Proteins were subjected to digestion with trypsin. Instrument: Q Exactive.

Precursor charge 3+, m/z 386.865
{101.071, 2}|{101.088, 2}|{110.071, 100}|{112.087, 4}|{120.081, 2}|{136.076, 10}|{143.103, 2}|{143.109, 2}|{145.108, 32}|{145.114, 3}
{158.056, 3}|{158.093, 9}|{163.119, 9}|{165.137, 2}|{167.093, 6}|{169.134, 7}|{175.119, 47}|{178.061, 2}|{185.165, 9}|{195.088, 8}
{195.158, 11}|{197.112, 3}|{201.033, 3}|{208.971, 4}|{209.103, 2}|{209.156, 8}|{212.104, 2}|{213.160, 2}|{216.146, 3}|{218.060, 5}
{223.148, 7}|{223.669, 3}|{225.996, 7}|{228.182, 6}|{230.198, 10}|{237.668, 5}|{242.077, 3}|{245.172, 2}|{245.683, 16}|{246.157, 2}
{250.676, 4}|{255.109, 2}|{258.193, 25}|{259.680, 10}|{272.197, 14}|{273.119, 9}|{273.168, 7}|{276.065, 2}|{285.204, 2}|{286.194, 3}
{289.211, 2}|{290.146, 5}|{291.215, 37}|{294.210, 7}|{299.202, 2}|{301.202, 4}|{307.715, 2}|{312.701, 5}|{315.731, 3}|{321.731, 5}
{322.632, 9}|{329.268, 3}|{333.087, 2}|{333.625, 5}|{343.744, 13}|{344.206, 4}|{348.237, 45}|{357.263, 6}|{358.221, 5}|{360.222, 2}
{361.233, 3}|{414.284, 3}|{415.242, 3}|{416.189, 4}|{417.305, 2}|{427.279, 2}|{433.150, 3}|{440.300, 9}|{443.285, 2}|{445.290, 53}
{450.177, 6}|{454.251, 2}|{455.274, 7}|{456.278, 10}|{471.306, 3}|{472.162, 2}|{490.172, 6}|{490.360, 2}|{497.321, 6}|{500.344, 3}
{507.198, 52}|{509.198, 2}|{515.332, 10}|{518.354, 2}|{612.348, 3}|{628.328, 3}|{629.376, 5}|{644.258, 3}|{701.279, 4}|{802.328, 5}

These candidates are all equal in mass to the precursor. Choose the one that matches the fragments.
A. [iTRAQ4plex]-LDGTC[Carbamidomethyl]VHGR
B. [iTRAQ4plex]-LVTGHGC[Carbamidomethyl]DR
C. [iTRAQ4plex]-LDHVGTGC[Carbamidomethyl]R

Option B. Matched ions (b and y): 2 for A, 11 for B and 2 for C.

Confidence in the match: almost certain
Fragment annotation: H immonium = 110.071, y4 = 507.198, y1 = 175.119, whole tag = 145.108, b1 = 258.193, a1 = 230.198, b4 = 515.332, b3-H2O = 440.300, y1-NH3 = 158.093, y5(2+) = 322.632, y2-NH3 = 273.119, y4-NH3 = 490.172, b2 = 357.263, y3 = 450.177, b4-H2O = 497.321, y7 = 802.328, y2 = 290.146, y6 = 701.279, R-NH3 immonium = 112.087, y3-NH3 = 433.150, y5 = 644.258, a2 = 329.268, int GC[Carbamidomethyl]D = 333.087